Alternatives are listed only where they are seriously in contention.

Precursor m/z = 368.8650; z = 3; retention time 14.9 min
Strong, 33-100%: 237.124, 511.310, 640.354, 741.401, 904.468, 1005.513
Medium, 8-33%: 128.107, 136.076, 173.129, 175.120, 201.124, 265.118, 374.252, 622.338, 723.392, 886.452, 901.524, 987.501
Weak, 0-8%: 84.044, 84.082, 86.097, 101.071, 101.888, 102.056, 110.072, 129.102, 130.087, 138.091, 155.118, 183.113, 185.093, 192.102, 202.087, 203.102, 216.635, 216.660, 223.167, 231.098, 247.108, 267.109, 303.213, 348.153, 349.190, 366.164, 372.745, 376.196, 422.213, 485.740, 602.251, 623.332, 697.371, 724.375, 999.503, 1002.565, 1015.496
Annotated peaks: 175.120 is y_1 | 303.213 is y_2 | 374.252 is y_3 | 511.310 is y_4 | 640.354 is y_5 | 741.401 is y_6 | 904.468 is y_7 | 1005.513 is y_8 | 201.124 is b_2 | 622.338 is y_5-H2O | 623.332 is y_5-NH3 | 723.392 is y_6-H2O | 724.375 is y_6-NH3 | 886.452 is y_7-H2O | 987.501 is y_8-H2O | 183.113 is b_2-H2O | 173.129 is a_2 | 203.102 is internal TE-CO | 231.098 is internal TE | 237.124 is internal TY-CO | 247.108 is internal TY-H2O | 265.118 is internal TY | 267.109 is internal EH | 348.153 is internal TYT-H2O | 366.164 is internal TYT | 84.044 is immonium E-H2O | 84.082 is immonium K-NH3 | 102.056 is immonium E | 110.072 is immonium H | 136.076 is immonium Y
Best candidate: VTYTEHAKR 0.99
Modifications: none
Calculated mass: 1103.5724 Da
Matched intensity: 87%
Cleavages seen: 8 of 8
Protein match: Histone H4 (H4C1, P62805)
Residues: 71-79
Residues whose order the peaks leave open: none

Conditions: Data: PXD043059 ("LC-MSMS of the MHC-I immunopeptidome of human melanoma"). Taxon: Homo sapiens. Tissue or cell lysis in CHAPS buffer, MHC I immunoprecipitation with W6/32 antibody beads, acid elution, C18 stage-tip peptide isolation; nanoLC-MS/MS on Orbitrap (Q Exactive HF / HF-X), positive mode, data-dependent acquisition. Experimental condition: extract: MHC class I immunoprecipitated peptides. Digestion: none; peptides measured without protease treatment.